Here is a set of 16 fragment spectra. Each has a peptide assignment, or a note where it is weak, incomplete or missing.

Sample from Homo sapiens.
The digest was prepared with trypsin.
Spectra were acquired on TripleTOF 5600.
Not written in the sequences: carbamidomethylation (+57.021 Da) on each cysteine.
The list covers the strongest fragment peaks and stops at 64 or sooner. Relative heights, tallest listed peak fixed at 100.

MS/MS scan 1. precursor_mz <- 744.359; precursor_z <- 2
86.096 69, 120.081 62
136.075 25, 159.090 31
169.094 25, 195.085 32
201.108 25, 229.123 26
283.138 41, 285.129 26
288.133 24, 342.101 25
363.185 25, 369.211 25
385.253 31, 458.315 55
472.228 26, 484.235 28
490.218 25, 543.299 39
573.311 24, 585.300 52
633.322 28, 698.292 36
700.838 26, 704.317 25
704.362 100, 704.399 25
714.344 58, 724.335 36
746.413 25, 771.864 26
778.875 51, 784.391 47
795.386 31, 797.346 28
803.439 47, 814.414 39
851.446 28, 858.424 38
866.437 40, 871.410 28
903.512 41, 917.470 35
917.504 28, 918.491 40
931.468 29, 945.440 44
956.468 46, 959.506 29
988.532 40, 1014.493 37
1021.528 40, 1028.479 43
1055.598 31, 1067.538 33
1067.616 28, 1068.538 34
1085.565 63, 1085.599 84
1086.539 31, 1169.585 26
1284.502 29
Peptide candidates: not identified

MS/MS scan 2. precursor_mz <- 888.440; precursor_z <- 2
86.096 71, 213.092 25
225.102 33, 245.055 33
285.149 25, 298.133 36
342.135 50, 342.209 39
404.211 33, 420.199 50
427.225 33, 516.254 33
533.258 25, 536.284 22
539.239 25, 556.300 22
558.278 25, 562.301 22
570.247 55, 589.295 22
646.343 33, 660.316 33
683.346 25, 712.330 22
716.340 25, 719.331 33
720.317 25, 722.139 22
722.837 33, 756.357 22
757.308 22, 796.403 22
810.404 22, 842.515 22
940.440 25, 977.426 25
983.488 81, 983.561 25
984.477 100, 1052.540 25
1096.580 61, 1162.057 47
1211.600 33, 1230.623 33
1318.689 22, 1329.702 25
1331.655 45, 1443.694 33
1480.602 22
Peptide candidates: {"NSKPDSLLKMEEEQK": 0.35, "other": 0.65}
Ions assigned: 86.096 [imm L/I], 404.211 [y3], 427.225 [b4], 533.258 [y4], 983.561 [b9], 1096.580 [b10-H2O], 1331.655 [y11-H2O]

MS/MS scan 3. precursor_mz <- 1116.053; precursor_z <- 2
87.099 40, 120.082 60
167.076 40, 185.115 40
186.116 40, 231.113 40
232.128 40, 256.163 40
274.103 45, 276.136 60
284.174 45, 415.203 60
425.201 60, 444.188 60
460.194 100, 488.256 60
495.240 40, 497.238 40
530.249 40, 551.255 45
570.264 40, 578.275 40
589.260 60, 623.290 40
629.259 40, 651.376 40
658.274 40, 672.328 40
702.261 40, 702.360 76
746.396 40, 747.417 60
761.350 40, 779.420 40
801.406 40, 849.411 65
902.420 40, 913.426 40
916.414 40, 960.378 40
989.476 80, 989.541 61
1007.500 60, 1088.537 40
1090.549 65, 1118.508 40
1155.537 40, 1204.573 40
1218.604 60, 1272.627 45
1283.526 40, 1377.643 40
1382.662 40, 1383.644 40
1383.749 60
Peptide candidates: none found

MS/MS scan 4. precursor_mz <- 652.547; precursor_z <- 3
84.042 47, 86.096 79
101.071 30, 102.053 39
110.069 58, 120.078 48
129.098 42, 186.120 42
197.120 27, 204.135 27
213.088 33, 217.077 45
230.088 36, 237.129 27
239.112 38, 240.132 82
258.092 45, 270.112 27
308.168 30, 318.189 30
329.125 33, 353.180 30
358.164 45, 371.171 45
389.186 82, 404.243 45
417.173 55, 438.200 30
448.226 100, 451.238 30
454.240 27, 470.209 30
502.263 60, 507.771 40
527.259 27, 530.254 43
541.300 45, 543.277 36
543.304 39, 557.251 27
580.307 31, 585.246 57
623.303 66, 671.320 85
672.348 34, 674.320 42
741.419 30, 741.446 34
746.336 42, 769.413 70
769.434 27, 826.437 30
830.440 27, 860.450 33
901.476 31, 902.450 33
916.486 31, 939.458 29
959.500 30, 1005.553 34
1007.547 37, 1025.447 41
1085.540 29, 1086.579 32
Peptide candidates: not identified

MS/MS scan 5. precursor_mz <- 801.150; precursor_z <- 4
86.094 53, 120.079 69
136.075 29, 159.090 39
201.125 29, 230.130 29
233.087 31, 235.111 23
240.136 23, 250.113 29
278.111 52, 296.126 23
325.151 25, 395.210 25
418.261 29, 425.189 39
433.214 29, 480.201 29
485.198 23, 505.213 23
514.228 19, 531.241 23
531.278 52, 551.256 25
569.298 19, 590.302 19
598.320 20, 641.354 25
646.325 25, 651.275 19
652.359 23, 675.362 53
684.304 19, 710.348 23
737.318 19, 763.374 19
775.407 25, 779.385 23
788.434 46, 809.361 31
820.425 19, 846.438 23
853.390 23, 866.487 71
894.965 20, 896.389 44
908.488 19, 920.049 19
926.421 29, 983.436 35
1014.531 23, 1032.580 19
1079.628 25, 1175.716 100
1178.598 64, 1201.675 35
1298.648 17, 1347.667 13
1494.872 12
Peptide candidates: unidentified

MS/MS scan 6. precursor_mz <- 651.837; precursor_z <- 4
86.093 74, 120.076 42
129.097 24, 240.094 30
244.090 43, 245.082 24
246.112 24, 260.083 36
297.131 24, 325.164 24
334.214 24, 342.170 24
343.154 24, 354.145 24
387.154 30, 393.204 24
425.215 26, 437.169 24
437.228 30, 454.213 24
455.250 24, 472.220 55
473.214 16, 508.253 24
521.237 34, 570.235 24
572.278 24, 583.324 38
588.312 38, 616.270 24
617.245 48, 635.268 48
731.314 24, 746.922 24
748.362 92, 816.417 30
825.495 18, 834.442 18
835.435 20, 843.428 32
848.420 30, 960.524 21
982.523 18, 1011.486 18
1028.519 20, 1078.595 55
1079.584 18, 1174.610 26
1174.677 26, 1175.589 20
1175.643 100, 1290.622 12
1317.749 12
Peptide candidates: unidentified

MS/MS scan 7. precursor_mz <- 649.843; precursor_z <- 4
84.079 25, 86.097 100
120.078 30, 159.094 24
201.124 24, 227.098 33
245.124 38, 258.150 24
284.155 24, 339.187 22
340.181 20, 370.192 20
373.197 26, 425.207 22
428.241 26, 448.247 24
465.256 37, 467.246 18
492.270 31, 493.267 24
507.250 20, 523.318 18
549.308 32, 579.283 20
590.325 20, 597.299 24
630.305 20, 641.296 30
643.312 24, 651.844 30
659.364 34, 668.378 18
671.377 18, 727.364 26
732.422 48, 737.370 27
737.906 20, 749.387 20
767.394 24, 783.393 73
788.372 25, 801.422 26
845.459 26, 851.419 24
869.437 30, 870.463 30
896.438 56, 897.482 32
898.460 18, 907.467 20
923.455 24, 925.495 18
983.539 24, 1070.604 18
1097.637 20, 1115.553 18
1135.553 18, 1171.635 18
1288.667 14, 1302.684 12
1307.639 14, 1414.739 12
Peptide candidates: unassigned

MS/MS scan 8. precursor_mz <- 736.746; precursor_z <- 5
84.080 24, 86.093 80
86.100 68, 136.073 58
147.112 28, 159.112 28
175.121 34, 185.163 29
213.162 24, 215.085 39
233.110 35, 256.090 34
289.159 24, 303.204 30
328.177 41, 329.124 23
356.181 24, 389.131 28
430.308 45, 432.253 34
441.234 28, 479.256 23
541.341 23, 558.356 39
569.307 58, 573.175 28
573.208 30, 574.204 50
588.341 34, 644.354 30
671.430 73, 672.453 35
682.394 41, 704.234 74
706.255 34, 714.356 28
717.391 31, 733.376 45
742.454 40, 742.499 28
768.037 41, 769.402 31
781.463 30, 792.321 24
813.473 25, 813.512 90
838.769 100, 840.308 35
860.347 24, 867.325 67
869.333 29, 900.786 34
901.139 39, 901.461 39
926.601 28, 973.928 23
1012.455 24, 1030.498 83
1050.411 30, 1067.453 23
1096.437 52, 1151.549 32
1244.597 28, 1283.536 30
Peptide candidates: unassigned

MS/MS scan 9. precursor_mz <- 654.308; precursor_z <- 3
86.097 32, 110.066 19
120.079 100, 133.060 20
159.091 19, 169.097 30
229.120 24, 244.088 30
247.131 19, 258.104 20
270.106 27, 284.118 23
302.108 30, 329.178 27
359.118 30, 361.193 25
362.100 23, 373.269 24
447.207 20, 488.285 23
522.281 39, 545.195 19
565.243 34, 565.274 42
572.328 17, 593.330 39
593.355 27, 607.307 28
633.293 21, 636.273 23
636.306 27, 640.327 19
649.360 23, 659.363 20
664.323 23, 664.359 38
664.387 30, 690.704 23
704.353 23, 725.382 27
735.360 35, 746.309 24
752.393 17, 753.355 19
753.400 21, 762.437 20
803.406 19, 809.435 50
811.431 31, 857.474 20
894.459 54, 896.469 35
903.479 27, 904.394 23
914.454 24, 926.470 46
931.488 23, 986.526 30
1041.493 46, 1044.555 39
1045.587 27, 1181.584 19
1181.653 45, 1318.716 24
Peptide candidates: no reliable match

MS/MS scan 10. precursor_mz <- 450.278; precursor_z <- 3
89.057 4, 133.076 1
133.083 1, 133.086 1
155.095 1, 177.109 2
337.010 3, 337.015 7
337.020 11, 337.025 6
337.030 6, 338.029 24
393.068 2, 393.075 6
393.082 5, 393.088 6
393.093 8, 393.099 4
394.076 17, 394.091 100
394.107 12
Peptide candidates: {"QAALNKVGVVPPR": 0.35, "other": 0.65}
Ions assigned: none made

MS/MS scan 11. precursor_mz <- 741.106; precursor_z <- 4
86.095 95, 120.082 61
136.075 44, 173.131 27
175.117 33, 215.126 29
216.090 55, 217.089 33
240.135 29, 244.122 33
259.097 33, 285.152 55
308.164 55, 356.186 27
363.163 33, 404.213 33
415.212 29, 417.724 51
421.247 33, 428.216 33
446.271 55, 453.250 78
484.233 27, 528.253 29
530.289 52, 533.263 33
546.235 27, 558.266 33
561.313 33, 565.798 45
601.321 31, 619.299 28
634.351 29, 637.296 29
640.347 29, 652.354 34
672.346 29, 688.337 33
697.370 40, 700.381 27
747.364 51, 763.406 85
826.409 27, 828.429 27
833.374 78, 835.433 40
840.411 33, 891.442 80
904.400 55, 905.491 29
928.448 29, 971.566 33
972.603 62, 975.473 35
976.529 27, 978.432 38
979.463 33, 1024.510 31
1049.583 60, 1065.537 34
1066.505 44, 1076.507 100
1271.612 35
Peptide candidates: none found

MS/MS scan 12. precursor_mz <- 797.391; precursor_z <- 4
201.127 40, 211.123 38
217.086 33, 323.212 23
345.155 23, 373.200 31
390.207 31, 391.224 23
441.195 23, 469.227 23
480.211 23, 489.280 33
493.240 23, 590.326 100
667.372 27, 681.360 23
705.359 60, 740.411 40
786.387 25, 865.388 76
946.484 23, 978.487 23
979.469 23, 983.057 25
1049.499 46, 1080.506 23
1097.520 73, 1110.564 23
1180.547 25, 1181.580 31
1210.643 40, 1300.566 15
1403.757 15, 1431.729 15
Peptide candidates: no peptide assigned

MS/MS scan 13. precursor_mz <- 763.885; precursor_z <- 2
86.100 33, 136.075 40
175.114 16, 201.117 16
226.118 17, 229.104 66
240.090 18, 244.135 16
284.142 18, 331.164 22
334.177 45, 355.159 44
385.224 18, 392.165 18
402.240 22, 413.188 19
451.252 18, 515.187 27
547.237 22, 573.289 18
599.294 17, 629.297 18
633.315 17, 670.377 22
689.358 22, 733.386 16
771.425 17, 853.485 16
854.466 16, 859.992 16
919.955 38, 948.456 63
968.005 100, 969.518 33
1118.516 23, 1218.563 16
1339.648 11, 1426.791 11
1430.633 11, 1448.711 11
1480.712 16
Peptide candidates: no reliable match

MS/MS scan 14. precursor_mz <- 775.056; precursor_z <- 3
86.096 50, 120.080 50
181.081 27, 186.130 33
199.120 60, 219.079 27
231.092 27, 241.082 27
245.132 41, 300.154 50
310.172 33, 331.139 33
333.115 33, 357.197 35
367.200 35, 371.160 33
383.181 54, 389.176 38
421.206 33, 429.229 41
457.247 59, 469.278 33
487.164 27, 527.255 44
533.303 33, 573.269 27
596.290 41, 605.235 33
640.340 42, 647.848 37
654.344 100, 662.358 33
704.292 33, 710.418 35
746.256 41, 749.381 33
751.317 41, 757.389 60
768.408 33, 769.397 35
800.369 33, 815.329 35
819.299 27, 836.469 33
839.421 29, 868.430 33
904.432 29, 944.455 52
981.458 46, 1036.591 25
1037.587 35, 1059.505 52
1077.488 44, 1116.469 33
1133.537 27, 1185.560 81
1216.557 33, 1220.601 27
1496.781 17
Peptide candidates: unassigned

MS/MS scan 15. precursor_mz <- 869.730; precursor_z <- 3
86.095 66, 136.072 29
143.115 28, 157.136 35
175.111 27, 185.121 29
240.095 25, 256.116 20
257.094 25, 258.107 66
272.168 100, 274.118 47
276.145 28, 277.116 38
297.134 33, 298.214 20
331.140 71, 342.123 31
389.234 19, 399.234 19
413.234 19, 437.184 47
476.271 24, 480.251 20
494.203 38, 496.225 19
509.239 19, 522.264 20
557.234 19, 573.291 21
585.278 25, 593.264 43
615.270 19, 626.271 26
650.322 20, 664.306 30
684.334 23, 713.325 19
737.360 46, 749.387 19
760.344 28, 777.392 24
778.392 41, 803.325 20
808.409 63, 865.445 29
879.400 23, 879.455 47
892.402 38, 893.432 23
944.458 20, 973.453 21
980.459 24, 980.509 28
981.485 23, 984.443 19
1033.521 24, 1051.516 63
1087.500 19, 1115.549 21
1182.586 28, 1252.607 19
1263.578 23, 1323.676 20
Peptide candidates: unidentified

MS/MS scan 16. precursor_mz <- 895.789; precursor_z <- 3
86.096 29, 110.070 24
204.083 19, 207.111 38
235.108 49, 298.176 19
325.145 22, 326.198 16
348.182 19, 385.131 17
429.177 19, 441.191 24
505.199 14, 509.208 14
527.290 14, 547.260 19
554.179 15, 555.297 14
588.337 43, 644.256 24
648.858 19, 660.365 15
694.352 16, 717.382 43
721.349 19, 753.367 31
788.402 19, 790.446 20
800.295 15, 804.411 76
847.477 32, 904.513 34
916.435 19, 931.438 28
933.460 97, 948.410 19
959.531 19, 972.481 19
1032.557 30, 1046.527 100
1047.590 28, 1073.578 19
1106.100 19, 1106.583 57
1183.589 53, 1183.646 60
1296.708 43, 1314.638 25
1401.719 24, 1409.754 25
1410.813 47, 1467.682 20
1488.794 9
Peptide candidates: not identified